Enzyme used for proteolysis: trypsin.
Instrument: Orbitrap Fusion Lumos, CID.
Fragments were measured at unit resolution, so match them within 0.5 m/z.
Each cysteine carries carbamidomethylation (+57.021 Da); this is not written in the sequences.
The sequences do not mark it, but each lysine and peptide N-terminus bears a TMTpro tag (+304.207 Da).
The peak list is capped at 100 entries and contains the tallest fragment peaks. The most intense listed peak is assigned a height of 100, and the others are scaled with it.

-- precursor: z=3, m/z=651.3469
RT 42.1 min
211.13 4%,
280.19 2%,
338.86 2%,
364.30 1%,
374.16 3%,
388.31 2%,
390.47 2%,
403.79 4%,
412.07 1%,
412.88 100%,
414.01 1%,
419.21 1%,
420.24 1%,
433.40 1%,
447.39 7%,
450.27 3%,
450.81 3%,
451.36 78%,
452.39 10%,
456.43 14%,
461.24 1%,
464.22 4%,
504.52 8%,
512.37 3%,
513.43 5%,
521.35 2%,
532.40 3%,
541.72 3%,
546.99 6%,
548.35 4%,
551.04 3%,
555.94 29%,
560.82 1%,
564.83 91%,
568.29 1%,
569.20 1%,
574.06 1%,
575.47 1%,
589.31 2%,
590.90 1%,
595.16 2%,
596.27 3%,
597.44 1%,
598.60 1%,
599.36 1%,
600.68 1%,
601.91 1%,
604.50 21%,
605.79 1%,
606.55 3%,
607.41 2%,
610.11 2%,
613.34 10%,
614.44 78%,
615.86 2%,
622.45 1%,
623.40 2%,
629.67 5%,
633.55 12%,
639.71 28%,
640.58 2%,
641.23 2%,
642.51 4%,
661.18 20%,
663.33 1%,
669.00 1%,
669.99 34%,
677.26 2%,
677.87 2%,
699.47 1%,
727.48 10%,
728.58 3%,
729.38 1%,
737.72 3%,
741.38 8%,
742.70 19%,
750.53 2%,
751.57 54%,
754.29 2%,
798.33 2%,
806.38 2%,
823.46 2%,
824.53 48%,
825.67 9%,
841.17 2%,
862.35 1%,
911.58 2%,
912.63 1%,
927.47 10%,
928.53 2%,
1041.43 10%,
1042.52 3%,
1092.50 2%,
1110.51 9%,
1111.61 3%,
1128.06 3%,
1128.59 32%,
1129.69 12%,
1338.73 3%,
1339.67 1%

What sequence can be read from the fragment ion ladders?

Charge 3+ and m/z 651.3469 put the neutral mass of the precursor at 1951.019 Da.

y series from the C-terminal end, starting value H2O + H+ (19.018):
y1 451.36: +432.34 = K(+304.21)
y2 614.44: +163.08 = Y
y3 727.48: +113.04 = L/I
y4 824.53: +97.05 = P
y5 911.58: +87.05 = S
Step from the final y ion to the whole peptide (MH+): 1040.45 = residues not identified by this step

b series, N-terminal end first, starting from the mass of a proton (1.007):
b ion 741.38: +740.37 = residues not identified by this step
b ion 798.33: +56.95 = G
b ion 927.47: +129.14 = E
b ion 1041.43: +113.96 = N
b ion 1128.59: +87.16 = S
b ion 1338.73: +210.14 = a gap that may be L/I + P (this step gives no order)
From: last b ion; to: whole peptide (MH+ - H2O); difference: 595.29 = a gap that may be K(+304.21) + Y (this step gives no order)

Reading, N- to C-terminus: [740.37]GENSPLYK (unresolved stretches are given as masses). Read L as L or I.

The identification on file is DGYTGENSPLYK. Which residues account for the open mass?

- [+304.2071]-DGYT: calculated 740.367, observed 740.37
Calculated mass 1951.018 Da; observed 1951.019 Da.

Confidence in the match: very high, 99%
Ions assigned:
mz,ion
412.88,y4 2+
451.36,y1
452.39,y1 isotope
456.43,y5 2+
464.22,b6 2+
512.37,b7-H2O 2+
513.43,y6 2+
521.35,b7 2+
555.94,b8-H2O 2+
564.83,b8 2+
604.50,b9-H2O 2+
606.55,y8 2+
613.34,b9 2+
614.44,y2
669.99,b10 2+
727.48,y3
728.58,y3 isotope
741.38,b4
751.57,b11 2+
798.33,b5
824.53,y4
825.67,y4 isotope
911.58,y5
912.63,y5 isotope
927.47,b6
928.53,b6 isotope
1041.43,b7
1042.52,b7 isotope
1110.51,b8-H2O
1111.61,b8-H2O isotope
1128.59,b8
1129.69,b8 isotope
1338.73,b10
1339.67,b10 isotope